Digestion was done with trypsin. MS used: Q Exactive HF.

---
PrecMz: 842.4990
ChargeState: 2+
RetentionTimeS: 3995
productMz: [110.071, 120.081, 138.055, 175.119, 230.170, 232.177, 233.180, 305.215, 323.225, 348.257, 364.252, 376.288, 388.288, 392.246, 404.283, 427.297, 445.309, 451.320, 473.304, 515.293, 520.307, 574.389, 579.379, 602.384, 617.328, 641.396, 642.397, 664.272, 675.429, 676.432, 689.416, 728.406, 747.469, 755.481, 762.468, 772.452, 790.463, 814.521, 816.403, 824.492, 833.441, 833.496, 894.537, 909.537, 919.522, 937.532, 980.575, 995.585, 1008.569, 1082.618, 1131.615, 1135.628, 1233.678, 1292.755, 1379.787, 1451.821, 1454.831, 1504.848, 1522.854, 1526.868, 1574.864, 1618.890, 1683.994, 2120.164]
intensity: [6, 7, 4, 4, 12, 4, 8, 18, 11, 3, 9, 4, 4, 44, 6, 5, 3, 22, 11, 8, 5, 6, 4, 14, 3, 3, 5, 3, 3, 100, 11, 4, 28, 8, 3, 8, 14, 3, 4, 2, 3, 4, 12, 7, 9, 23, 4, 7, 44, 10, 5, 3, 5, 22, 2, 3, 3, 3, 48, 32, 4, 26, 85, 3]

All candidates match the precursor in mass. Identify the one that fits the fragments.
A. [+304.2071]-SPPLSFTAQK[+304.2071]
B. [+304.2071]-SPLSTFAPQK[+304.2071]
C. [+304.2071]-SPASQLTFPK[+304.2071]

B
b and y ions matched to peaks: 5 for A, 15 for B and 4 for C.

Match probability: 0.99
Annotation:
120.08	imm F
305.22	whole tag
364.25	a1
392.25	b1
451.32	y1
574.39	a3
579.38	y2
602.38	b3
617.33	internal PLSTFA
676.43	y3
689.42	b4
747.47	y4
762.47	a5
772.45	b5-H2O
790.46	b5
833.50	p-H2O^2+
894.54	y5
909.54	a6
919.52	b6-H2O
937.53	b6
980.58	a7
995.59	y6
1008.57	b7
1082.62	y7
1233.68	b9
1292.76	y9
1683.99	p